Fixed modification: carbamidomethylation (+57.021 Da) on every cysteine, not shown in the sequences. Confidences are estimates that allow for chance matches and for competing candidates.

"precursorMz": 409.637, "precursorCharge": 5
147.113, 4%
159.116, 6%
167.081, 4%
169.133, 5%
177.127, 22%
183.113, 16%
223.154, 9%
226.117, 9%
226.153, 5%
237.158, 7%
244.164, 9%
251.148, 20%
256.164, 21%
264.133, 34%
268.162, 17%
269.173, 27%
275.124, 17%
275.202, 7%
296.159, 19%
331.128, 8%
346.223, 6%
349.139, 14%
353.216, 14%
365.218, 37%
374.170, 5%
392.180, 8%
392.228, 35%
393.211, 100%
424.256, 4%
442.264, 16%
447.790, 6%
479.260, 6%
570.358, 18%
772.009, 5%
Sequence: HLLDDKGQDKPVKPPTKK
Estimated confidence: 0.90
PTMs: none | Chemical formula: C91H154N26O27 | Matched intensity: 14% | Backbone bonds with an ion: 6 of 17 | Taxon: Macaca mulatta | Measured neutral mass: 2043.149 Da | Stretches of unproven order: H1-L2, L3-D4, D5-K10, P11-K13, P15-K17
Marked peaks: y1 147.11, a2 223.15, y4++ 237.16, b2 251.15, b3-H2O 346.22, y8++ 447.79, b4 479.26, y5 570.36

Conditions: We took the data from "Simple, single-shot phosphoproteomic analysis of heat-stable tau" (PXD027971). Species in the dataset: Macaca mulatta and Rattus norvegicus. Protein digestion was performed with trypsin. Acquired on Q Exactive.